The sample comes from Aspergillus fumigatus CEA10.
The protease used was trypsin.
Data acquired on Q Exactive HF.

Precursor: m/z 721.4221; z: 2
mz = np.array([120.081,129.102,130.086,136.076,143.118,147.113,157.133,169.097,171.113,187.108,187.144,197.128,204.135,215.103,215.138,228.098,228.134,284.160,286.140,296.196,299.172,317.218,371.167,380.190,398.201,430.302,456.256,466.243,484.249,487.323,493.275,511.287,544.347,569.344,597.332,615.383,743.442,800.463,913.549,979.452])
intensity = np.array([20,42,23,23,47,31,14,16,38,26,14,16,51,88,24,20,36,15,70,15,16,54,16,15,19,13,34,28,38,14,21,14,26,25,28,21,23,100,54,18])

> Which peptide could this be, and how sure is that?
GLGSTLLGGAAGGIIGK, near certain, 99%

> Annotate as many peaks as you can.
129.102	y1-18
130.086	y1-17
143.118	a2
147.113	y1
171.113	b2
187.108	y2-17
187.144	int TL-28
197.128	int TL-18
204.135	y2
215.138	int TL
228.134	b3
299.172	int LGGA
317.218	y3
398.201	b5-18
430.302	y4
487.323	y5
511.287	b6-18
544.347	y6
615.383	y7
743.442	y9
800.463	y10
913.549	y11

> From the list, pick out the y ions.
y1, y2, y3, y4, y5, y6, y7, y9, y10 and y11.

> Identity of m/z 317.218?
Peak m/z 317.218 -> y3: the last 3 residues (IGK), charge 1+.

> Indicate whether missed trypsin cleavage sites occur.
Count: 0.